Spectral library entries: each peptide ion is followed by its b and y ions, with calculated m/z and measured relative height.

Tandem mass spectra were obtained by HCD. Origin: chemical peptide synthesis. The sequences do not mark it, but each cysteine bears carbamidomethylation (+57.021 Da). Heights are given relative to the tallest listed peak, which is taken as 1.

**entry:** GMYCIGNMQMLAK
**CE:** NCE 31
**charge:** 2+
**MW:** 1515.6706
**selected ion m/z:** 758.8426
mz & I & Annotation \\
147.113 & 0.09 & y1 \\
189.069 & 0.10 & b2 \\
218.150 & 0.15 & y2 \\
331.234 & 0.09 & y3 \\
352.133 & 0.13 & b3 \\
462.274 & 0.11 & y4 \\
512.163 & 0.09 & b4 \\
583.280 & 0.06 & y10++ \\
590.333 & 0.08 & y5 \\
625.247 & 0.03 & b5 \\
664.812 & 0.02 & y11++ \\
721.374 & 0.10 & y6 \\
835.416 & 0.11 & y7 \\
892.438 & 1.00 & y8 \\
1005.522 & 0.47 & y9 \\
1165.553 & 0.25 & y10 \\
1328.616 & 0.05 & y11 \\

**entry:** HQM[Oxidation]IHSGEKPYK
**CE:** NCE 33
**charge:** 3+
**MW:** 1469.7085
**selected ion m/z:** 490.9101
mz & I & Annotation \\
147.113 & 0.73 & y1 \\
207.084 & 0.05 & b3++ \\
266.125 & 0.48 & b2 \\
310.176 & 0.23 & y2 \\
332.155 & 0.52 & b5++ \\
375.671 & 0.14 & b6++ \\
404.182 & 0.11 & b7++ \\
404.714 & 0.25 & y7++ \\
407.229 & 0.77 & y3 \\
413.160 & 0.27 & b3 \\
468.703 & 0.14 & b8++ \\
473.243 & 0.32 & y8++ \\
526.244 & 0.50 & b4 \\
532.751 & 0.30 & b9++ \\
535.324 & 0.18 & y4 \\
581.277 & 0.16 & b10++ \\
603.303 & 0.14 & y10++ \\
662.809 & 0.20 & b11++ \\
663.303 & 0.32 & b5 \\
667.332 & 0.16 & y11++ \\
721.388 & 0.32 & y6 \\
808.420 & 1.00 & y7 \\
945.479 & 0.09 & y8 \\

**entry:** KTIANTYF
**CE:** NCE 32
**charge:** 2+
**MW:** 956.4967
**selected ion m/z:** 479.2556
mz & I & Annotation \\
166.086 & 1.00 & y1 \\
329.150 & 0.12 & y2 \\
343.234 & 0.04 & b3 \\
414.271 & 0.10 & b4 \\
528.314 & 0.14 & b5 \\
629.362 & 0.45 & b6 \\
792.425 & 0.11 & b7 \\

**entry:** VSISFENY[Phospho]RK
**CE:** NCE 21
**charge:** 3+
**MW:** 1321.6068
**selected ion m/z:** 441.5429
mz & I & Annotation \\
187.108 & 0.09 & b2 \\
468.702 & 0.06 & y6++ \\
512.218 & 0.33 & y7++ \\
568.760 & 0.66 & y8++ \\
612.276 & 1.00 & y9++ \\
660.286 & 0.01 & y4 \\
1023.430 & 0.02 & y7 \\